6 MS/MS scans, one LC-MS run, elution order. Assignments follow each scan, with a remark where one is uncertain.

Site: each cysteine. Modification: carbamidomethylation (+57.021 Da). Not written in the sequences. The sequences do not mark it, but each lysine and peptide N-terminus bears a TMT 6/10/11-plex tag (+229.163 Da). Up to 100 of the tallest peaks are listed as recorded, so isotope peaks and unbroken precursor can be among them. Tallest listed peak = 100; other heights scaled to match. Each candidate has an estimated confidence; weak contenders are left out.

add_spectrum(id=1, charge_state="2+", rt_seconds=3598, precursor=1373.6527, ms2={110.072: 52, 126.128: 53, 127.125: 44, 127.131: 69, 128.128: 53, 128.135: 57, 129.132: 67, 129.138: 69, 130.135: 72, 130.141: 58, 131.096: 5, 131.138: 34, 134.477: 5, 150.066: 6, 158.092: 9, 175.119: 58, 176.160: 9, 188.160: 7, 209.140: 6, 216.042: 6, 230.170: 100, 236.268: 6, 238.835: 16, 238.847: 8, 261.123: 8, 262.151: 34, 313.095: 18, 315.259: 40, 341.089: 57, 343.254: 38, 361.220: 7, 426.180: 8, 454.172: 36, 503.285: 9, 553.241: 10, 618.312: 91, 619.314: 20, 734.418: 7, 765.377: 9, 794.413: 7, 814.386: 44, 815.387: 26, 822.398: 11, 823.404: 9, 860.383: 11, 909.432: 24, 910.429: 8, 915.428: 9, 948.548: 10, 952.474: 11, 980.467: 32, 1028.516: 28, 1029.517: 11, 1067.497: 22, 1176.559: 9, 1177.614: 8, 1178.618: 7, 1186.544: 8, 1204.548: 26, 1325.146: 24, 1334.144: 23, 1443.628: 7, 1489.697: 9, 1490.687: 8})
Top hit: LCDFGSASHVADNDITPY(+79.97)LVSR - highly likely, 90%
Intensity explained: 89%
Fragment assignments: y1 (175.12), y2 (262.15), y3 (361.22), y6 (814.39), y7 (915.43), y8 (1028.52), b1 (343.25), b2 (503.29), b3 (618.31), b4 (765.38), b5 (822.40), b6 (909.43), b7 (980.47), b8 (1067.50), b9 (1204.55), b12 (1489.70), y1-17 (158.09), b9-18 (1186.54), a1 (315.26), a7 (952.47), a9 (1176.56), int. PY(+79.97)-28 (313.10), int. PY(+79.97) (341.09), int. PY(+79.97)L (454.17), int. PY(+79.97)LV (553.24), imm(H) (110.07), imm(Y(ph)) (216.04), intact tag (230.17), reporter ion (126.13), reporter ion (127.13), reporter ion (127.13), reporter ion (128.13), reporter ion (128.14), reporter ion (129.13), reporter ion (129.14), reporter ion (130.14), reporter ion (130.14), reporter ion (131.14), b3 isotope (619.31), y6 isotope (815.39), b5 isotope (823.40), b6 isotope (910.43), y8 isotope (1029.52), b12 isotope (1490.69)

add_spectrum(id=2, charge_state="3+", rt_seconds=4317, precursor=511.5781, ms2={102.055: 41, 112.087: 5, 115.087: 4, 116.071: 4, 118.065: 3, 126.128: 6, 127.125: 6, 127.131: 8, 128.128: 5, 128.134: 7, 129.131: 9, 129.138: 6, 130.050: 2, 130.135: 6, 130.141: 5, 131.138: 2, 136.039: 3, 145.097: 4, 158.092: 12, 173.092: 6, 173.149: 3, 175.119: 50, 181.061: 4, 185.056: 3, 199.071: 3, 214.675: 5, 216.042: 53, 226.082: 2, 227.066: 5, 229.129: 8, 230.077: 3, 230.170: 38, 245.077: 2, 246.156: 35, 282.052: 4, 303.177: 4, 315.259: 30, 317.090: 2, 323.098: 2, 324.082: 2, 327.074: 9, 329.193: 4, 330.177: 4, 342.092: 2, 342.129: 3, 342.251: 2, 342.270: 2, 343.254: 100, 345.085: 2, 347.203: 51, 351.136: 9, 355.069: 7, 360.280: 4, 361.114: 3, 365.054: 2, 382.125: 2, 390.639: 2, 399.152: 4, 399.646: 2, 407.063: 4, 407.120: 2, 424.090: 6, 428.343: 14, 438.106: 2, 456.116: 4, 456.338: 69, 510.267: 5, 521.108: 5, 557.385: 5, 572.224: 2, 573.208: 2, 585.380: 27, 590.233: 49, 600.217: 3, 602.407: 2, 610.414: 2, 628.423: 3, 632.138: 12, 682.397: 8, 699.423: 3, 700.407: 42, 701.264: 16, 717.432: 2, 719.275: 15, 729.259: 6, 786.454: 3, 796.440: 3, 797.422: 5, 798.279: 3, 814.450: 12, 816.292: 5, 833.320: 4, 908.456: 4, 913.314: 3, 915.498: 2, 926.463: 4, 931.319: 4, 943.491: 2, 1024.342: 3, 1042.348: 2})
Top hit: LIEDNEY(+79.97)TAR - almost certain, 99%
Intensity explained: 84%
Fragment assignments: y1 (175.12), y2 (246.16), y3 (347.20), y4 (590.23), y5 (719.28), y6 (833.32), b1 (343.25), b2 (456.34), b3 (585.38), b4 (700.41), b5 (814.45), b6 (943.49), y1-17 (158.09), y2-17 (229.13), y3-18 (329.19), y3-17 (330.18), y4-18 (572.22), y4-17 (573.21), y5-18 (701.26), y5-18^2+ (351.14), y6-17 (816.29), y7-17 (931.32), b4-18 (682.40), b5-18 (796.44), b5-17 (797.42), b6-17 (926.46), a1 (315.26), a2 (428.34), a3 (557.39), a5 (786.45), a6 (915.50), int. TA-28 (145.10), int. TA (173.09), int. ED-18 (227.07), int. DN (230.08), int. ED (245.08), int. Y(+79.97)T-28 (317.09), int. Y(+79.97)T-18 (327.07), int. Y(+79.97)T (345.09), imm(E) (102.06), imm(R-17) (112.09), imm(Y(ph)) (216.04), intact tag (230.17), reporter ion (126.13), reporter ion (127.13), reporter ion (127.13), reporter ion (128.13), reporter ion (128.13), reporter ion (129.13), reporter ion (129.14), reporter ion (130.14), reporter ion (130.14), reporter ion (131.14)

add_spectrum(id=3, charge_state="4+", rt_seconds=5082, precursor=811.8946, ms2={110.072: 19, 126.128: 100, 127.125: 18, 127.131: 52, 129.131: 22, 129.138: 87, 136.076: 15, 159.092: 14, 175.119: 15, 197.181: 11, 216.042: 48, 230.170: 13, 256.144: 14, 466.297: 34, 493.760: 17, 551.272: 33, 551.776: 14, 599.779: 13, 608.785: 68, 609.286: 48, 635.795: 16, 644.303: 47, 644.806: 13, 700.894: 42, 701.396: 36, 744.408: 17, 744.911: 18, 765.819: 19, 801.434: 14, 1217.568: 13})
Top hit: RLEENDDDAY(+79.97)LNSPWADNTALKR - highly likely, 90%
Intensity explained: 94%
Fragment assignments: y1 (175.12), y6^2+ (466.30), y10^2+ (700.89), y11^2+ (744.41), y12^2+ (801.43), b6^2+ (493.76), b7^2+ (551.27), b8^2+ (608.79), b9^2+ (644.30), b10^2+ (765.82), b8-18^2+ (599.78), b9-17^2+ (635.80), imm(Y) (136.08), imm(W) (159.09), imm(Y(ph)) (216.04), intact tag (230.17), reporter ion (126.13), reporter ion (127.13), reporter ion (127.13), reporter ion (129.13), reporter ion (129.14), b7^2+ isotope (551.78), b8^2+ isotope (609.29), b9^2+ isotope (644.81), y10^2+ isotope (701.40), y11^2+ isotope (744.91)

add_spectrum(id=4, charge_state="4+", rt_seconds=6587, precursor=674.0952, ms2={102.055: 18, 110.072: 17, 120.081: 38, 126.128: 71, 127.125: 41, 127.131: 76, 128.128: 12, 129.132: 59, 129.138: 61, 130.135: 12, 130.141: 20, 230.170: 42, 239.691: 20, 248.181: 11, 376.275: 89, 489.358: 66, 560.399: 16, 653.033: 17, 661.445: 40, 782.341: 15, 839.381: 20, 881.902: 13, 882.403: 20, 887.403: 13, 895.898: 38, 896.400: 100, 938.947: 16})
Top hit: AY(+79.97)TNFDAERDALNIETAIK - highly likely, 85%; or another sequence or form - less likely, 15%
Intensity explained: 76%
Fragment assignments: y1 (376.28), y2 (489.36), y3 (560.40), y4 (661.45), b11^2+ (782.34), b13^2+ (895.90), b13-17^2+ (887.40), imm(E) (102.06), imm(F) (120.08), intact tag (230.17), reporter ion (126.13), reporter ion (127.13), reporter ion (127.13), reporter ion (128.13), reporter ion (129.13), reporter ion (129.14), reporter ion (130.14), reporter ion (130.14)

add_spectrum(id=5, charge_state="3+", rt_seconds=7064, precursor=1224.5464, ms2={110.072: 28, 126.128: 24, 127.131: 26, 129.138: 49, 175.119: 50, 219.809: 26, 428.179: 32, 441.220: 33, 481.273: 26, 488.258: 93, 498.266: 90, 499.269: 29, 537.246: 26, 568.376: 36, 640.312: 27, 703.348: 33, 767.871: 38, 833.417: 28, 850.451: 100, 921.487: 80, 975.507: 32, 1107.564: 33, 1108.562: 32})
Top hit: LRS(+79.97)YEDMIGEEVPSDQY(+79.97)YWAPLAQHER - about even, 50%; or LRS(+79.97)YEDMIGEEVPS(+79.97)DQYYWAPLAQHER - less likely, 25%; or LRS(+79.97)YEDMIGEEVPSDQYY(+79.97)WAPLAQHER - less likely, 15%
Localization is not certain.
Fragment assignments (first sequence): y1 (175.12), y3 (441.22), y5 (640.31), y7 (850.45), y8 (921.49), y9 (1107.56), b6^2+ (537.25), y7-17 (833.42), b3-98 (568.38), b6-98 (975.51), b6-98^2+ (488.26), b10-98^2+ (703.35), b11-98^2+ (767.87), int. PSDQ (428.18), imm(H) (110.07), reporter ion (126.13), reporter ion (127.13), reporter ion (129.14), y9 isotope (1108.56)

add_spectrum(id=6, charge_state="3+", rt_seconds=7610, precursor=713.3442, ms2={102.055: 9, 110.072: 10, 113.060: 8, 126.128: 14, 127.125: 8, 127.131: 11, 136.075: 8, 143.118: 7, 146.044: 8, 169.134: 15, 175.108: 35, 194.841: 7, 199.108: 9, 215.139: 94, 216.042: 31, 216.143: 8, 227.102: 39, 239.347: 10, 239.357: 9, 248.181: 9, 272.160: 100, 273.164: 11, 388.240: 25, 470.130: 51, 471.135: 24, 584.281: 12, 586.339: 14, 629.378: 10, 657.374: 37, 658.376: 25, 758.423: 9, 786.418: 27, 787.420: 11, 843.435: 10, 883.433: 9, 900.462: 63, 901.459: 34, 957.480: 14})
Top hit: SAPTAPT(+79.97)PPPPPPPAT(+79.97)PR - about even, 60%; or another sequence or form - about even, 40%
Fragment assignments: b2 (388.24), b4 (586.34), b5 (657.37), a5 (629.38), reporter ion (126.13), reporter ion (127.13), reporter ion (127.13), b5 isotope (658.38)

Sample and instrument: Species of origin: Homo sapiens. The study examines tyrosine kinase signaling networks downstream of HER2 inhibition in HER2-positive breast cancer cells, using a HER2-targeting DARPin, to look for a common adaptive response program. Phosphotyrosine peptides were enriched and quantified label-free by LC-MS. Tryptic digestion, phosphotyrosine immunoprecipitation followed by IMAC enrichment; label-free LC-MS/MS on a Q Exactive. Sample details: material: epithelial cells; health: HER2-positive breast cancer; extract: phosphotyrosine immunoprecipitation and IMAC phosphopeptide enrichment. The sample was digested using trypsin. Spectra from Q Exactive, fragmentation method HCD.